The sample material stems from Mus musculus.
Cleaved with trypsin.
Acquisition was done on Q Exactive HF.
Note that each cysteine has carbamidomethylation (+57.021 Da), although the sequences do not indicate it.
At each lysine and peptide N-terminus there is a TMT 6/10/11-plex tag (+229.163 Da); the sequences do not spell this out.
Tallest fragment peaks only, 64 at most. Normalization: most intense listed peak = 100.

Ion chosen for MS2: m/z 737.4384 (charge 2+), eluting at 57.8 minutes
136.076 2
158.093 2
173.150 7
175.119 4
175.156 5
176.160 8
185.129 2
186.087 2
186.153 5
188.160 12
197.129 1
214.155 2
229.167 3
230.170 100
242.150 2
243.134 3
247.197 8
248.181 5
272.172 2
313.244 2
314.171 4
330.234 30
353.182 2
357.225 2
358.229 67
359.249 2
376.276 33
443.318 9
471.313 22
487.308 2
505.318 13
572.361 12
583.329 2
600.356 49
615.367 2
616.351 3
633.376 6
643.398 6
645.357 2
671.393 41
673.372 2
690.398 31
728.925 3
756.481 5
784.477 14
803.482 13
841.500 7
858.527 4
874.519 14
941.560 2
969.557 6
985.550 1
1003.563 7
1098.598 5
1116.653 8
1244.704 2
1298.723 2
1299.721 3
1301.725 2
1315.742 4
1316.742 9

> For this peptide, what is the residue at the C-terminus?
K, lysine.

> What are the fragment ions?
y_1 +K 376.28
y_2 +E 505.32
y_3 +Q 633.38
y_4 +G 690.40
y_5 +L 803.48
y_6 +A 874.52
y_7 +E 1003.56
y_8 +L 1116.65
b_1 +Q 358.23
b_2 +L 471.31
b_3 +E 600.36
b_4 +A 671.39
b_5 +L 784.48
b_6 +G 841.50
b_7 +Q 969.56
b_8 +E 1098.60
y_1-NH3 359.25
y_2-H2O 487.31
y_3-H2O 615.37
y_3-NH3 616.35
y_4-NH3 673.37
y_7-H2O 985.55
b_3-NH3 583.33
a_1 330.23
a_2 443.32
a_3 572.36
a_4 643.40
a_5 756.48
a_7 941.56
p-NH3²⁺ 728.93
int GQ-CO 158.09
int AL 185.13
int GQ 186.09
int ALG 242.15
int LE 243.13
int LEA 314.17
cleaved tag 230.17

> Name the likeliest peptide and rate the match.
QLEALGQEK, 0.99

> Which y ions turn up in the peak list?
y1, y2, y3, y4, y5, y6, y7 and y8.